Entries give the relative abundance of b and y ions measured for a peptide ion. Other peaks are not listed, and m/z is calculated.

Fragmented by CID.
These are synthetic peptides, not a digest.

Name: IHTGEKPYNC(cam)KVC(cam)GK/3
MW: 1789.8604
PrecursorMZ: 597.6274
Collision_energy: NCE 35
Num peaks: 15
251.150 18 b2
352.198 2 b3
364.165 2 y3
463.233 2 y4
520.762 1 b9 2+
538.262 1 b5
563.263 4 y9 2+
591.328 100 y5
627.310 2 y10 2+
720.342 21 y12 2+
751.359 1 y6
763.410 5 b7
770.866 81 y13 2+
822.885 4 b14 2+
1125.518 2 y9

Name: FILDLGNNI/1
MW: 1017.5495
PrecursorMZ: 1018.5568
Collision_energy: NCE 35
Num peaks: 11
374.244 2 b3
417.209 3 y4
489.271 8 b4
530.293 28 y5
602.355 32 b5
645.320 51 y6
659.376 25 b6
758.404 67 y7
773.419 25 b7
871.488 45 y8
887.462 100 b8

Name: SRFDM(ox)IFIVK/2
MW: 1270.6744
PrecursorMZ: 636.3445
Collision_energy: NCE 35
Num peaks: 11
246.181 23 y2
359.265 8 y3
457.215 31 b7 2+
506.334 69 y4
513.758 23 b8 2+
619.418 8 y5
766.453 62 y6
913.424 62 b7
1026.508 100 b8
1028.548 8 y8
1125.576 62 b9

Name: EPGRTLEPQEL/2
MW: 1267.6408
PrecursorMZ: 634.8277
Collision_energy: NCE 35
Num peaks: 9
261.145 1 y2
486.256 100 y4
504.759 4 b9 2+
569.280 21 b10 2+
570.306 1 y10 2+
615.298 8 y5
654.357 3 b6
783.400 18 b7
1008.511 3 b9

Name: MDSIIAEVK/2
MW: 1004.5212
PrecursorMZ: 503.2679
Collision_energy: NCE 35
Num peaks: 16
147.113 3 y1
246.181 20 y2
247.075 46 b2
334.107 9 b3
375.224 18 y3
380.234 4 y7 2+
446.261 48 y4
447.191 23 b4
559.345 86 y5
560.275 36 b5
631.312 6 b6
672.429 18 y6
759.461 100 y7
760.355 38 b7
859.423 7 b8
874.488 36 y8

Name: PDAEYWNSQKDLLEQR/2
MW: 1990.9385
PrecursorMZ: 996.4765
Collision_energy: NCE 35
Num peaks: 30
303.178 8 y2
413.167 6 b4
432.220 7 y3
545.304 9 y4
576.230 9 b5
615.826 2 y10 2+
658.388 35 y5
708.865 4 y11 2+
762.309 7 b6
773.415 31 y6
780.870 2 b13 2+
790.397 30 y12 2+
854.918 5 y13 2+
876.352 6 b7
890.437 100 y14 2+
901.510 16 y7
909.421 1 b15 2+
947.950 7 y15 2+
1029.569 8 y8
1091.443 3 b9
1116.601 23 y9
1219.538 7 b10
1230.644 31 y10
1334.565 17 b11
1416.723 29 y11
1447.649 6 b12
1560.733 8 b13
1579.786 9 y12
1689.776 8 b14
1817.834 2 b15

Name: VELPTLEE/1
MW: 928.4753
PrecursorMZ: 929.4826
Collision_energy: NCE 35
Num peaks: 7
342.202 2 b3
390.187 2 y3
540.303 10 b5
588.288 100 y5
653.387 51 b6
701.372 38 y6
782.429 58 b7

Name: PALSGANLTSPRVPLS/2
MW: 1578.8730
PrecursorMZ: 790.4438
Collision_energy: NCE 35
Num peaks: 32
282.181 6 b3
316.187 12 y3
369.213 3 b4
415.255 3 y4
426.235 6 b5
497.272 8 b6
542.311 2 y10 2+
571.356 6 y5
577.830 6 y11 2+
583.320 6 b12 2+
606.341 6 y12 2+
611.315 9 b7
632.854 20 b13 2+
649.857 6 y13 2+
668.409 100 y6
681.380 31 b14 2+
706.399 17 y14 2+
724.399 57 b8
737.922 88 b15 2+
741.917 8 y15 2+
755.441 72 y7
825.446 14 b9
856.489 74 y8
912.479 22 b10
969.573 25 y9
1083.616 34 y10
1154.653 12 y11
1165.632 8 b12
1211.674 17 y12
1264.701 38 b13
1298.706 23 y13
1411.790 5 y14

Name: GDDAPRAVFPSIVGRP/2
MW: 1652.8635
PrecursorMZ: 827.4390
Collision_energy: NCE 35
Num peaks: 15
599.856 2 y11 2+
612.274 2 b6
648.383 6 y12 2+
683.901 100 y13 2+
725.430 5 y7
741.415 75 y14 2+
769.907 12 b15 2+
782.379 2 b8
798.928 1 y15 2+
872.499 4 y8
929.448 2 b9
971.567 2 y9
1042.604 4 y10
1226.616 2 b12
1325.685 1 b13

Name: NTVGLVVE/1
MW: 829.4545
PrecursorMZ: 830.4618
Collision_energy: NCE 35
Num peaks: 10
247.129 1 y2
315.166 3 b3
372.188 3 b4
459.281 1 y4
485.272 26 b5
516.303 10 y5
584.340 100 b6
615.371 20 y6
683.409 61 b7
716.419 1 y7

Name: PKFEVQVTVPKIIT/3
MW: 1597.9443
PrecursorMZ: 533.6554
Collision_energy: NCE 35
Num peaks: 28
226.155 3 b2
233.150 2 y2
286.194 8 y5 2+
335.729 2 y6 2+
365.200 6 b6 2+
386.252 2 y7 2+
414.734 19 b7 2+
435.787 4 y8 2+
465.258 16 b8 2+
474.329 7 y4
499.816 4 y9 2+
502.266 5 b4
514.792 39 b9 2+
571.381 84 y5
601.334 8 b5
613.871 1 y11 2+
627.366 4 b11 2+
670.450 13 y6
683.908 28 b12 2+
687.406 1 y12 2+
729.393 8 b6
740.450 100 b13 2+
751.453 2 y13 2+
771.497 21 y7
828.461 7 b7
870.566 7 y8
929.509 5 b8
1028.578 3 b9